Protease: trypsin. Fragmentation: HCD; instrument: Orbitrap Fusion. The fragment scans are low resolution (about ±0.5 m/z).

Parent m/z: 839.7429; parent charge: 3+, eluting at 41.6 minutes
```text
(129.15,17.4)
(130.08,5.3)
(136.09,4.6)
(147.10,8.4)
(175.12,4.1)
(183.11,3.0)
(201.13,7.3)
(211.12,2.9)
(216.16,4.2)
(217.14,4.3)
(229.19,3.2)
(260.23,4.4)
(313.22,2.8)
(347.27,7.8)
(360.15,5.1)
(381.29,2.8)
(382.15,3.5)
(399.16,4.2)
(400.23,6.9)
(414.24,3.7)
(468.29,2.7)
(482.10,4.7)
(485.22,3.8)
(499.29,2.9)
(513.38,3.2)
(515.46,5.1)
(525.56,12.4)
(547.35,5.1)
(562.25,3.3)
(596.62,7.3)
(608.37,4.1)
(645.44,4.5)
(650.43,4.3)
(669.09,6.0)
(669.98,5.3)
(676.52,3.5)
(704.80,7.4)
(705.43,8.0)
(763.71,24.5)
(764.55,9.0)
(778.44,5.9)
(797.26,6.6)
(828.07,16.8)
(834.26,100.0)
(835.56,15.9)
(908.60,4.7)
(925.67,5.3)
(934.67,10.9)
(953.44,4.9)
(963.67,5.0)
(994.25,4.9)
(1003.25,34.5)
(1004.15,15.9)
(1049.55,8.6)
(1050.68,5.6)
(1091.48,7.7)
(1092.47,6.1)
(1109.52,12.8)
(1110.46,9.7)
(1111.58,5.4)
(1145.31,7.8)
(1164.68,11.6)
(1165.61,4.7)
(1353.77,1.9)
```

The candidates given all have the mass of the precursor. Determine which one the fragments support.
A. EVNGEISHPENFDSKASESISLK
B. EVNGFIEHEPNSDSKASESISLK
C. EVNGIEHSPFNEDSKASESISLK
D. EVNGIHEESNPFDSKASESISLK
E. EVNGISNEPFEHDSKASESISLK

Answer: D

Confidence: very strong, 99%
Peak assignments: 147.10 -> y1 | 260.23 -> y2 | 347.27 -> y3 | 547.35 -> y5 | 676.52 -> y6 | 1049.55 -> y10 | 525.56 -> y10++ | 1164.68 -> y11 | 704.80 -> y13++ | 934.67 -> y17++ | 1003.25 -> y18++ | 1145.31 -> y21++ | 763.71 -> y21+++ | 229.19 -> b2 | 400.23 -> b4 | 513.38 -> b5 | 650.43 -> b6 | 1109.52 -> b10 | 1353.77 -> b12 | 778.44 -> b14++ | 129.15 -> y1-H2O | 211.12 -> b2-H2O | 1091.48 -> b10-H2O | 201.13 -> a2 | 1050.68 -> y10 isotope | 1110.46 -> b10 isotope | 1165.61 -> y11 isotope